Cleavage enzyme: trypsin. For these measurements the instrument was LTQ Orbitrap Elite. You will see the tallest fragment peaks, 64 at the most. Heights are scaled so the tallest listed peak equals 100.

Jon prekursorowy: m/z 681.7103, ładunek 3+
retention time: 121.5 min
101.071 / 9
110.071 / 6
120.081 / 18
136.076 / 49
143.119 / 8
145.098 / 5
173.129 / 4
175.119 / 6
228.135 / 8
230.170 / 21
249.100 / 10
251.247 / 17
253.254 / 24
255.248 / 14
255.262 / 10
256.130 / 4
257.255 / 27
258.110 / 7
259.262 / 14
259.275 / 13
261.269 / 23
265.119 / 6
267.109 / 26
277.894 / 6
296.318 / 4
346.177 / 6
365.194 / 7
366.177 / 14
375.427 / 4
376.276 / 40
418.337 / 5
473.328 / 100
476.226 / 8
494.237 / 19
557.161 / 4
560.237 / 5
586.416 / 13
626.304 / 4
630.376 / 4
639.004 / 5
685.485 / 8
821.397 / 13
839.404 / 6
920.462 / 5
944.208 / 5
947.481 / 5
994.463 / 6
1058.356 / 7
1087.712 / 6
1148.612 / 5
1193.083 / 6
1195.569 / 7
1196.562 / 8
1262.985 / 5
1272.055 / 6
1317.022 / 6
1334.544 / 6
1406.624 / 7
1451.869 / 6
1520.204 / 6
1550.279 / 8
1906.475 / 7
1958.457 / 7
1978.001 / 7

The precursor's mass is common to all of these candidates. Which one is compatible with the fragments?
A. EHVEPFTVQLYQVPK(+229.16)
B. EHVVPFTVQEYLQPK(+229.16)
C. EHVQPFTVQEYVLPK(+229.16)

C; EHVQPFTVQEYVLPK(+229.16).

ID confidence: 99%
Explained peaks: 101.071 = imm. Q, 110.071 = imm. H, 120.081 = imm. F, 136.076 = imm. Y, 228.135 = internal-VQ, 230.170 = whole tag, 249.100 = b2-H2O, 258.110 = internal-QE, 267.109 = b2, 346.177 = internal-PFT, 365.194 = internal-HVQ, 366.177 = b3, 376.276 = y1, 473.328 = y2, 476.226 = b4-H2O, 494.237 = b4, 586.416 = y3, 685.485 = y4, 821.397 = b7-H2O, 839.404 = b7, 920.462 = b8-H2O, 1195.569 = b10, 1196.562 = b10 iso1